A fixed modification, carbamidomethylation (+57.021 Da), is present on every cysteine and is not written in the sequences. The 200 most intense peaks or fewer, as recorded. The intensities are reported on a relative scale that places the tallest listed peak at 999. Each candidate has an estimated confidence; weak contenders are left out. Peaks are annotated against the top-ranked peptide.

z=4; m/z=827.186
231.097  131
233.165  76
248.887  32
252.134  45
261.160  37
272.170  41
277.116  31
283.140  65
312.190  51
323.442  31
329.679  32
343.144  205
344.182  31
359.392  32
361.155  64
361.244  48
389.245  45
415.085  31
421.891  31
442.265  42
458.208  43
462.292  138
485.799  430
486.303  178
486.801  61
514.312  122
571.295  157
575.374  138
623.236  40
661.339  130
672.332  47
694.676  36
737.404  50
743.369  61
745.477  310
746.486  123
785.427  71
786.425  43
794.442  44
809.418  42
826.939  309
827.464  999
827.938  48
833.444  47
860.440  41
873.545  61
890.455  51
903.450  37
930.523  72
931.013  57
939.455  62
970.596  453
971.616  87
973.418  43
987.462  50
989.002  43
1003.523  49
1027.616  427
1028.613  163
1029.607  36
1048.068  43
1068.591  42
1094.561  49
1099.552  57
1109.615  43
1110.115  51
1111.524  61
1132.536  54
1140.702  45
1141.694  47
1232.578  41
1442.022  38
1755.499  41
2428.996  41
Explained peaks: 361.244 (y3); 462.292 (y4); 575.374 (y5); 745.477 (y7); 873.545 (y8); 970.596 (y9); 485.799 (y9 2+); 1027.616 (y10); 514.312 (y10 2+); 1140.702 (y11); 930.523 (y17 2+); 1109.615 (y21 2+); 361.155 (b3); 458.208 (b4); 571.295 (b5); 672.332 (b6); 743.369 (b7); 987.462 (b9); 343.144 (b3-H2O); 283.140 (int(GPQ)); 312.190 (int(PIT)); 442.265 (int(KLAE)); 486.303 (y9 2+ iso1); 486.801 (y9 2+ iso2); 746.486 (y7 iso1); 1028.613 (y10 iso1); 1029.607 (y10 iso2); 1110.115 (y21 2+ iso1)
Best match: LSCPITAEDTSGTLYDKLAELGPQGLITTLK (0.99)
Mods: only the fixed ones | Theoretical neutral mass: 3304.7112 Da | Bonds covered: 16 of 30 | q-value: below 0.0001 | Protein: Methionyl-tRNA formyltransferase (fmt, Q8X8F1) | Residues: 155-185 | Precursor neutral mass: 3304.715 Da | Stretches of unproven order: L1-C3, E8-D9, S11-L14, Y15-E20, G25-L26, T29-K31

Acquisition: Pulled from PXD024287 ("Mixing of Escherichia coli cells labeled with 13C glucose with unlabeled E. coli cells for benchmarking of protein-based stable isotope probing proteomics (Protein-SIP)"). The sample was obtained from Escherichia coli. Benchmark for protein-based stable isotope probing (Protein-SIP) algorithms. Escherichia coli was grown to near-complete labeling on M9 glucose in which 1% or 10% of the glucose was single-carbon (13C2) or fully labeled (13C1-6) 13C glucose, in triplicate cultures. Labeled cells were then mixed with unlabeled cells at fixed ratios (50% to 99% unlabeled) to test quantification of partial labeling. Sample details: strain: K-12; material: cell pellet; medium: M9 minimal medium with glucose. Proteolysis was carried out with trypsin. Mass spectrometer: Q Exactive Plus. Fragmentation method: HCD.